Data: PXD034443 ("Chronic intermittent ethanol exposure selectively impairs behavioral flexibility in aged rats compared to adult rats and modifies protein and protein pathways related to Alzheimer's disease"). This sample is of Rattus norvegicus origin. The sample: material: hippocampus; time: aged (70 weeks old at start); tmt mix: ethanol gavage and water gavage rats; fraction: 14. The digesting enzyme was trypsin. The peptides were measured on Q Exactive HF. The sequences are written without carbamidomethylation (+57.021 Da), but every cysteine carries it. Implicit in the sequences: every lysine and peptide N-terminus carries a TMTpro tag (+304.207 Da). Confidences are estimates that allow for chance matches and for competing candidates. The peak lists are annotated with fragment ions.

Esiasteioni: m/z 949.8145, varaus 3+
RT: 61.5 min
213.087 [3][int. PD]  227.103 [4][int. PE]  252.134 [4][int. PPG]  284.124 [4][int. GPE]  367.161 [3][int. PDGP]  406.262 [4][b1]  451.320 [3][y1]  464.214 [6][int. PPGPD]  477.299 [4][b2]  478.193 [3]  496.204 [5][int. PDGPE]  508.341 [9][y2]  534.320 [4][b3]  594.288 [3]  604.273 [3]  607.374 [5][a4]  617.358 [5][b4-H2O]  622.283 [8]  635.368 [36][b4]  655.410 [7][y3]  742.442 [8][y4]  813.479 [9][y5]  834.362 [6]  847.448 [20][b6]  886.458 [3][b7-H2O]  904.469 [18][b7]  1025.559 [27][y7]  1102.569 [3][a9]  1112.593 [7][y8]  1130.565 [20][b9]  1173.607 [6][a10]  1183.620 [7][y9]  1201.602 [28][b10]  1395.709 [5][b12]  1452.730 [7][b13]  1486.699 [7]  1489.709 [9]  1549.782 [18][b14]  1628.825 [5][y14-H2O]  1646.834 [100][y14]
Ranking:
#1 TAGTPDGPEAPPGPDASPDASFGK [near certain]
Modified residues: only the fixed ones
Formula: C112[13C]14H193N27[15N]4O43
Mass error: -0.1 ppm
Explained intensity: 91%
Cleavages seen: 19 of 23
Protein match: Membrane-associated phosphatidylinositol transfer protein 1 (Pitpnm1, Q5U2N3)
Position in protein: 284-307
Organism: Rattus norvegicus
Measured neutral mass: 2846.422 Da